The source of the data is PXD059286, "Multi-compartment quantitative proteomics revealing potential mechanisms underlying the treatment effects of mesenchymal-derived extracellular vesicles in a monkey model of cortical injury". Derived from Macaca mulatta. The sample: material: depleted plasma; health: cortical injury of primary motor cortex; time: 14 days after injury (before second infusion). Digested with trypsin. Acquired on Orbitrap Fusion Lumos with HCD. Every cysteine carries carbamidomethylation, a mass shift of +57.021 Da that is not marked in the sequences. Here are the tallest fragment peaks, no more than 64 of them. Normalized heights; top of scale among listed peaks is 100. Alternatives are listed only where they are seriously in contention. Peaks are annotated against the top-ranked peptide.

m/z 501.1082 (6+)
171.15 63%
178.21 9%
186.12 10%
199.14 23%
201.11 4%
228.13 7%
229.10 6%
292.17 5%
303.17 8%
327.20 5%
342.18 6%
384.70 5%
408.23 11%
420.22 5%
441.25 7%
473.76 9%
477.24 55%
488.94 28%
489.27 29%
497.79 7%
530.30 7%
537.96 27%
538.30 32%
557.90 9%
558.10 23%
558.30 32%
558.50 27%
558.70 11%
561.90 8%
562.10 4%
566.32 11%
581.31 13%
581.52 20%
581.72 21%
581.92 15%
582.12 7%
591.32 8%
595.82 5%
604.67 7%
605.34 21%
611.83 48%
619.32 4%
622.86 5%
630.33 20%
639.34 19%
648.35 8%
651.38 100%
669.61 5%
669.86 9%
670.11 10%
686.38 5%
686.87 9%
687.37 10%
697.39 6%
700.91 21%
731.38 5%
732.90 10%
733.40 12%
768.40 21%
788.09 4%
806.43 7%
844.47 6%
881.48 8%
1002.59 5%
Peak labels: 420.22 [y(4)], 477.24 [y(5)], 605.34 [y(6)], 303.17 [y(6)++], 768.40 [y(7)], 384.70 [y(7)++], 881.48 [y(8)], 441.25 [y(8)++], 497.79 [y(9)++], 611.83 [y(11)++], 408.23 [y(11)+++], 732.90 [y(14)++], 488.94 [y(14)+++], 806.43 [y(15)++], 537.96 [y(15)+++], 604.67 [y(17)+++], 648.35 [y(18)+++], 199.14 [b(2)], 327.20 [b(3)], 473.76 [b(9)++], 530.30 [b(10)++], 595.82 [b(11)++], 639.34 [b(12)++], 489.27 [y(9)-NH3++], 630.33 [b(12)-H2O++], 686.87 [b(13)-H2O++], 687.37 [b(13)-NH3++], 171.15 [a(2)], 186.12 [int. GK], 201.11 [int. PM-CO], 228.13 [int. VQ], 229.10 [int. PM], 292.17 [int. YK], 342.18 [int. PMI], 538.30 [y(15)+++ isotope], 733.40 [y(14)++ isotope]
Peptide: VVQGKEPAHLMSLFGGKPMIIYKGGTSR
Posterior probability: 99%
Modifications: none
Formula: C135H221N37O36S2
Theoretical neutral mass: 3000.6041 Da
Precursor error: +0.5 ppm
Matched intensity: 58%
Bond coverage: 15 of 27
Neutral mass: 3000.606 Da
Stretches of unproven order: G4-H9, G15-K17, P18-M19, G25-R28